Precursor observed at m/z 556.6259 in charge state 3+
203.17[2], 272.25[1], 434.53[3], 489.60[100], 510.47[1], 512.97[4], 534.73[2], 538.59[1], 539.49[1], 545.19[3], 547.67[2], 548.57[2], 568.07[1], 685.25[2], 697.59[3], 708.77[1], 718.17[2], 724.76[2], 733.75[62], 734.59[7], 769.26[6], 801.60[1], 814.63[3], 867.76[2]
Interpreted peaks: [(434.53, "y7^2"), (733.75, "y13^2"), (489.60, "y13^3"), (769.26, "y14^2"), (801.60, "b8")]
Candidate: MAPSFPGLPFLPEHK (90%)
Molecular formula: C80H118N18O19S; Calculated monoisotopic mass: 1666.8541 Da; Explained intensity: 80%; Bonds covered: 3 of 14; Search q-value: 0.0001; Neutral mass: 1666.856 Da

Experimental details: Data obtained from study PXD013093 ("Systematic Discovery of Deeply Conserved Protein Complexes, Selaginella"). Sampled organism(s): Selaginella moellendorffii. The sample: run type: fraction series; material: green tissue; extract: native protein extract, size exclusion chromatography; fraction: SEC fraction 20. Proteins were proteolysed with trypsin. MS/MS acquired on Orbitrap Fusion Lumos. MS2 resolution: low (0.5 m/z tolerance).